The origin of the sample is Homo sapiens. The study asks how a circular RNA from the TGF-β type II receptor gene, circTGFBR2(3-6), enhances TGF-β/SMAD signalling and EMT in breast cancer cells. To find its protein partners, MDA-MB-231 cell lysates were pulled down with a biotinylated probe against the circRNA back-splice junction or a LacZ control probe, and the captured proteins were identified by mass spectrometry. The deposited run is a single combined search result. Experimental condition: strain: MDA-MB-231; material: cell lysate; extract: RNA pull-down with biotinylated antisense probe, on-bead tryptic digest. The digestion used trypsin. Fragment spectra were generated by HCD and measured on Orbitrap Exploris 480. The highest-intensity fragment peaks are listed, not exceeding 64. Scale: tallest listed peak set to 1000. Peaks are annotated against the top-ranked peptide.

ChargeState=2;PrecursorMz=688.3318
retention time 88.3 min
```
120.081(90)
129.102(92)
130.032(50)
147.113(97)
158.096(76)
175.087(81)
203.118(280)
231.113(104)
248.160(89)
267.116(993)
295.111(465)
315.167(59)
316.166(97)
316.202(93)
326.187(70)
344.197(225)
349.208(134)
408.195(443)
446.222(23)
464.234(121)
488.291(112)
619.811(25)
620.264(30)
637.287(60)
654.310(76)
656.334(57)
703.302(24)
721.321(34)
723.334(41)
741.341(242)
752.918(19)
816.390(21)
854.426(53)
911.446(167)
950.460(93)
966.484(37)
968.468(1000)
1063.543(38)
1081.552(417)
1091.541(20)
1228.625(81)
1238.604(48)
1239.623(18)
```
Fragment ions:
147.113 → y_1+ +K
248.160 → y_2+ +T
349.208 → y_3+ +T
464.234 → y_4+ +D
654.310 → y_5+ +W[Trp->Kynurenin]
741.341 → y_6+ +S
854.426 → y_7+ +L
911.446 → y_8+ +G
968.468 → y_9+ +G
1081.552 → y_10+ +I
1228.625 → y_11+ +F
295.111 → b_2+ +M[Oxidation]F
408.195 → b_3+ +I
129.102 → y_1-H2O+
446.222 → y_4-H2O+
637.287 → y_5-NH3+
723.334 → y_6-H2O+
950.460 → y_9-H2O+
1063.543 → y_10-H2O+
231.113 → b_2-CH4SO+
344.197 → b_3-CH4SO+
267.116 → a_2+
656.334 → precursor-CH4SO++
315.167 → internal GGLS
120.081 → immonium F
Putative peptide: M[Oxidation]FIGGLSW[Trp->Kynurenin]DTTK
Match confidence: 0.90
Calculated monoisotopic mass: 1374.6490 Da; Mass error: +0.1 ppm; Share of listed intensity explained: 82%; Cleavages seen: 11 of 11; Protein match: Heterogeneous nuclear ribonucleoprotein D0 (HNRNPD, Q14103); Residues: 99-110; Species: Homo sapiens; Precursor neutral mass: 1374.649 Da; Residues the ladder does not order: none